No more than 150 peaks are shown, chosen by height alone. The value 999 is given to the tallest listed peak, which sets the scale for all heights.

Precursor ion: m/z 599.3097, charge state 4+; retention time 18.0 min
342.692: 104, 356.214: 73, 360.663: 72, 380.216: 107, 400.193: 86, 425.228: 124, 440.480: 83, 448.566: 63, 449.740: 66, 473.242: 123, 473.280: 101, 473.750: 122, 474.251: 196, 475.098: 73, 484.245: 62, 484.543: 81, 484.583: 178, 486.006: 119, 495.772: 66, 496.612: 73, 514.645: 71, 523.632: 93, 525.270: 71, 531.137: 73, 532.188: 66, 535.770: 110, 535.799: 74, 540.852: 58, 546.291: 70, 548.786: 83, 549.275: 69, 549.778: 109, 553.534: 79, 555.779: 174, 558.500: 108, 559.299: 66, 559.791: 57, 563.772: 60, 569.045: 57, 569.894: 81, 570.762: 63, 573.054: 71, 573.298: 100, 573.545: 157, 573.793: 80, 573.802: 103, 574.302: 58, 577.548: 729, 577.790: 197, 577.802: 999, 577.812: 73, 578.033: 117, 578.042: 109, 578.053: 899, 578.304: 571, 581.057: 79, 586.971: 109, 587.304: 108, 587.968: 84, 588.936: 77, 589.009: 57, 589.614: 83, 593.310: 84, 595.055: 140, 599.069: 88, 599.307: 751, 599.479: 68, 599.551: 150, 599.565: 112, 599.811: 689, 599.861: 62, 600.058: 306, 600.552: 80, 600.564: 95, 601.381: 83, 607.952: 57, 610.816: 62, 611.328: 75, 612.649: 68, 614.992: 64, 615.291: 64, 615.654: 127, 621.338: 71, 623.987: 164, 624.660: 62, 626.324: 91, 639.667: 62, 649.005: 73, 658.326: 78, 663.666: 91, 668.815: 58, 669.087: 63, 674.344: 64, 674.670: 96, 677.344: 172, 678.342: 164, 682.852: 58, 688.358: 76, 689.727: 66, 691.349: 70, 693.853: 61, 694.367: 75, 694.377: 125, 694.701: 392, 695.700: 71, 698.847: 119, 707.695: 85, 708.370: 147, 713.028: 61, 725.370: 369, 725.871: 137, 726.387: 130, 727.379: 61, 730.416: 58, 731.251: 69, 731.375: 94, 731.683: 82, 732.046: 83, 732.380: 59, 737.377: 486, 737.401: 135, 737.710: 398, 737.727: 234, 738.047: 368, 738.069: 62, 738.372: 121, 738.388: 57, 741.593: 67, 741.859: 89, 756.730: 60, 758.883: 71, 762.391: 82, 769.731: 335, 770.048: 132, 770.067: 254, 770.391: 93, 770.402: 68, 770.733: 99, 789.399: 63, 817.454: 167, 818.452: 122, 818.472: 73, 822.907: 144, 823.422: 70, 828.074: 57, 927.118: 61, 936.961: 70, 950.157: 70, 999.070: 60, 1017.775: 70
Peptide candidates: {"SPEFRISGAPDKYESEKQRLG": 0.90}
Modified residues: none | Molecular formula: C104H164N30O35 | Calculated monoisotopic mass: 2393.1975 Da | Cleavages seen: 10 of 20 | Species: Mus musculus | Observed mass: 2393.210 Da
Fragment annotation:
473.242: b9^2
473.280: y4
473.750: y8^2
570.762: b11-NH3^2
577.548: y20^4
577.802: y20^4 isotope
593.310: y16^3
595.055: precursor-NH3^4
599.307: precursor^4
601.381: y5
610.816: y10-NH3^2
694.367: y18^3
725.370: y12^2
725.871: y12^2 isotope
730.416: y6
737.377: y19^3
737.710: y19^3 isotope
738.047: y19^3 2nd isotope
769.731: y20^3
770.067: y20^3 isotope
770.402: y20^3 2nd isotope
770.733: y20^3 3rd isotope
789.399: b14^2
817.454: y7
818.452: y7 isotope

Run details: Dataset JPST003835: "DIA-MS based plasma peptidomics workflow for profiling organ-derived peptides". The origin of the sample is Mus musculus. Sample details: material: cerebellum; extract: endogenous peptide extract. Note that the peptides were measured with no protease digestion. Measured on timsTOF HT.